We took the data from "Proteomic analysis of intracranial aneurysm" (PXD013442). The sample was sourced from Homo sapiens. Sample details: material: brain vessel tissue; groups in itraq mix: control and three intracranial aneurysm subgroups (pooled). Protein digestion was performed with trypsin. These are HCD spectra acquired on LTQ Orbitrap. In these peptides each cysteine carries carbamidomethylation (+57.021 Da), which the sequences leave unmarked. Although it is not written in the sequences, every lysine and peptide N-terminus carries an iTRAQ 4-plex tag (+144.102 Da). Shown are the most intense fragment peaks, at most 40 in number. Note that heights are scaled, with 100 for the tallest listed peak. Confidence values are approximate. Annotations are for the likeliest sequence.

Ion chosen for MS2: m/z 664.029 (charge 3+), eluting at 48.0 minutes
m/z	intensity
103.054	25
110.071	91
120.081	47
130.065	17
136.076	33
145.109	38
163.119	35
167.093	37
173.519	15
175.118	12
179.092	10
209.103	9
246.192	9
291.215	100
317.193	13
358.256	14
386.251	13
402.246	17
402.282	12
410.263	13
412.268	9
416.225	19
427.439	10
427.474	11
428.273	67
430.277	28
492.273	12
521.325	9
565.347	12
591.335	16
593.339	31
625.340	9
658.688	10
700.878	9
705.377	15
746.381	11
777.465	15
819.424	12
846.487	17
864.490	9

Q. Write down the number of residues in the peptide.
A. 15 residues in total.

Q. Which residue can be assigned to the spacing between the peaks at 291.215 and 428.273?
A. The gap equals 137.058 and corresponds to histidine (H), which has a residue mass of 137.059.

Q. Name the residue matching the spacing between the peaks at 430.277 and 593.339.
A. The observed gap, 163.062, agrees with the residue mass of tyrosine (Y), 163.063.

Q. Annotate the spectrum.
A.
291.215 y1
428.273 y2
591.335 y3
705.377 y4
819.424 y5
317.193 b2
430.277 b3
593.339 b4
777.465 b6
864.490 b7
410.263 y2-18
412.268 b3-18
846.487 b7-18
492.273 b8-18^2
402.282 a3
565.347 a4
209.103 internal HA
110.071 Imm-H
136.076 Imm-Y
145.109 whole tag

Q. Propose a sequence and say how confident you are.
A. ATLYALSHAVNNYHK (firm, 99%)